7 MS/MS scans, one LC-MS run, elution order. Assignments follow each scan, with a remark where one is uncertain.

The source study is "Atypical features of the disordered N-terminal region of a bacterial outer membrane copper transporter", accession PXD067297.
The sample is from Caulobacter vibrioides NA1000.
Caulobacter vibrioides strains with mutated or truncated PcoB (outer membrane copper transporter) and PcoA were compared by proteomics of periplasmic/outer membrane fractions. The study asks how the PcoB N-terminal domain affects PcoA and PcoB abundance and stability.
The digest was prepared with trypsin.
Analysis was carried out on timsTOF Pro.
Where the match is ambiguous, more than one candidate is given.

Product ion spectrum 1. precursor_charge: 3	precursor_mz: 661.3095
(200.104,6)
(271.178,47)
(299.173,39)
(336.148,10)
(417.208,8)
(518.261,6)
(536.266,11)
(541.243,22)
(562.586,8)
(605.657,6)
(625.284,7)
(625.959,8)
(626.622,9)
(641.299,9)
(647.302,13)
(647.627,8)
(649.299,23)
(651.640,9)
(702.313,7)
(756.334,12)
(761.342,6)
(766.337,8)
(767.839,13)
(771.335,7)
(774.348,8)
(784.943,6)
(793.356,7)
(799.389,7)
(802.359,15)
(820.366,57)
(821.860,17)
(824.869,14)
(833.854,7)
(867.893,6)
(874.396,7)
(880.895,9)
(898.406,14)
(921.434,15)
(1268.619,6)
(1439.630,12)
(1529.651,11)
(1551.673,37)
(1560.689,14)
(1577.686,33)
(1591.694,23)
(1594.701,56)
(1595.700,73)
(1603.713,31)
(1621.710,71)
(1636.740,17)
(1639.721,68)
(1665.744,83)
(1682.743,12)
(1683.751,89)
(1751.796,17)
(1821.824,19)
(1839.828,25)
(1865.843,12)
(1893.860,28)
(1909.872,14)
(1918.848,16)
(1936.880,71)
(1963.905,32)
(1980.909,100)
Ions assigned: no ion series assigned
Likeliest peptide: not identified
Precursor neutral mass: 1980.907 Da

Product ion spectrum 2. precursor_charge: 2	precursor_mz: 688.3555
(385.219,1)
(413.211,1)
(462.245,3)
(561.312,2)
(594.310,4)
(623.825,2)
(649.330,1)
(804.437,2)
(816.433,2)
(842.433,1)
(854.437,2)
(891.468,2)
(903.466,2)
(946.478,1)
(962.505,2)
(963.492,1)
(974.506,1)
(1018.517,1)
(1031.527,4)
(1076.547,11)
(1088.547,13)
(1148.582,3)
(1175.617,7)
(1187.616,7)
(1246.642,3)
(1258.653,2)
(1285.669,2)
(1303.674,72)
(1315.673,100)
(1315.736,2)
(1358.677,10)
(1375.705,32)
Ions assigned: no ion series assigned
Likeliest peptide: not identified
Precursor neutral mass: 1374.696 Da

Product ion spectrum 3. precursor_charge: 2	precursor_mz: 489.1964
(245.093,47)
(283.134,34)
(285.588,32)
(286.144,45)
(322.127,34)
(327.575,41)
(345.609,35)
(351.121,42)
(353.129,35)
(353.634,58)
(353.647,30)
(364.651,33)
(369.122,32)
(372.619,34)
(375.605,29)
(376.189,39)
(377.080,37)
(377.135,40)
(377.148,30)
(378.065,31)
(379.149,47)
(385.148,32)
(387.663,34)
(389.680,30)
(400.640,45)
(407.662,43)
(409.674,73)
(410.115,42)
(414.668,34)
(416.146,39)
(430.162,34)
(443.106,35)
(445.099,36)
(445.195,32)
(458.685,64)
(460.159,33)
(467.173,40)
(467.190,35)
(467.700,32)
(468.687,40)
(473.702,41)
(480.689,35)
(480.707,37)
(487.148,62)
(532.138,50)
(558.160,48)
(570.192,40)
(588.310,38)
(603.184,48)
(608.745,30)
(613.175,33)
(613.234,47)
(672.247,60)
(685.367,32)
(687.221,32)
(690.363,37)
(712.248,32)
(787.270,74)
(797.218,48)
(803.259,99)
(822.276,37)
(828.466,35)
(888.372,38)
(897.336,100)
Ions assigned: no ion series assigned
Likeliest peptide: not identified
Precursor neutral mass: 976.378 Da

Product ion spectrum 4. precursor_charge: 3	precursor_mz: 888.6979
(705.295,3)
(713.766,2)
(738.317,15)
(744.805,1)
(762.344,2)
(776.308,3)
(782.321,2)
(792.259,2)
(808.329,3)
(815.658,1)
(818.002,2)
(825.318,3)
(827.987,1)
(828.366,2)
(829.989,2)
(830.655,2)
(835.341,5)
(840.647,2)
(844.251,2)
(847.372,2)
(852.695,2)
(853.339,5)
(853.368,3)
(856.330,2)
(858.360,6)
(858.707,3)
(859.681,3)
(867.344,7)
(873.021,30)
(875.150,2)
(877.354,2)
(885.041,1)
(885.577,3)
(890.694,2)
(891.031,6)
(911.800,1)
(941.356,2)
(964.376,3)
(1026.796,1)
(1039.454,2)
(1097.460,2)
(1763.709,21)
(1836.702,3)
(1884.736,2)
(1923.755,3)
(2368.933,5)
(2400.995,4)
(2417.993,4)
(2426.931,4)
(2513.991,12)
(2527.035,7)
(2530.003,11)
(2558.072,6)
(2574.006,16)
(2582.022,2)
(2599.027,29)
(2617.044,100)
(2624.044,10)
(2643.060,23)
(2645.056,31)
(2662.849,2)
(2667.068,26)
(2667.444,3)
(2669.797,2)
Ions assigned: no ion series assigned
Likeliest peptide: no peptide assigned
Precursor neutral mass: 2663.072 Da

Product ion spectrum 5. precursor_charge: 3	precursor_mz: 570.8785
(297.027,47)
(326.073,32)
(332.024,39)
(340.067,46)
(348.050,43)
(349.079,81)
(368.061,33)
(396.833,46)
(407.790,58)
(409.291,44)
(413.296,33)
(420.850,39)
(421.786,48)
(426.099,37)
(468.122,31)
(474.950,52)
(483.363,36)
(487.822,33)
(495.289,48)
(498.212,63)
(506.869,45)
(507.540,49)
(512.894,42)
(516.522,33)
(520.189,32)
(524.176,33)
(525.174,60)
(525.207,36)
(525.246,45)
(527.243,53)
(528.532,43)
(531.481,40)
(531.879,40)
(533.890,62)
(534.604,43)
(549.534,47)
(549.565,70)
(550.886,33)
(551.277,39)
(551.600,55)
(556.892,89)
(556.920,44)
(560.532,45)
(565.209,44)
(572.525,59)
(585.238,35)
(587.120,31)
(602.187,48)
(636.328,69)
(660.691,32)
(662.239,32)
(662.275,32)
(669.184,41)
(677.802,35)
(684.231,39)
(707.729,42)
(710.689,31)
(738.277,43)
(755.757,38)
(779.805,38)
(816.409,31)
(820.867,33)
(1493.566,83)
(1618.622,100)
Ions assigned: no ion series assigned
Likeliest peptide: unidentified
Precursor neutral mass: 1709.614 Da

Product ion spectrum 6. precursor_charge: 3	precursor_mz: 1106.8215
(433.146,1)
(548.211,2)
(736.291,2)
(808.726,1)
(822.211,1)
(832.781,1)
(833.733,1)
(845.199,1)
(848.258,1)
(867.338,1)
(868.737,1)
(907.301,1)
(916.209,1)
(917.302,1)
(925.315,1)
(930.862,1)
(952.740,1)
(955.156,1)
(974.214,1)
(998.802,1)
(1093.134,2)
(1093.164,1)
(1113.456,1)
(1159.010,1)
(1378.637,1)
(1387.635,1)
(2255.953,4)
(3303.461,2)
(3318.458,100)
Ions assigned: no ion series assigned
Likeliest peptide: unassigned
Precursor neutral mass: 3317.443 Da

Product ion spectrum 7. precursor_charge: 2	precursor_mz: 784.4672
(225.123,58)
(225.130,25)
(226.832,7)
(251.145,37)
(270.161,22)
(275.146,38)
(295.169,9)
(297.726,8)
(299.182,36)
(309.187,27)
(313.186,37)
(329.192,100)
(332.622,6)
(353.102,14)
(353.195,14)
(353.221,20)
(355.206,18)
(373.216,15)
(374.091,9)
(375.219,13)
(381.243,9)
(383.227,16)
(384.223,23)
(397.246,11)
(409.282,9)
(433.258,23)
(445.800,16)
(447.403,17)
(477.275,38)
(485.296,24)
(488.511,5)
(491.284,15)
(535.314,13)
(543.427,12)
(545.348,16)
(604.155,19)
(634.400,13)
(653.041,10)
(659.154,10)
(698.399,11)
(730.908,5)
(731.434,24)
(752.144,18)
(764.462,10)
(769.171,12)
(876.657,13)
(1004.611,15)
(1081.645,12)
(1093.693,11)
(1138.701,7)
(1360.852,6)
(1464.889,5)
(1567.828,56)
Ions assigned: no ion series assigned
Likeliest peptide: unknown
Precursor neutral mass: 1566.920 Da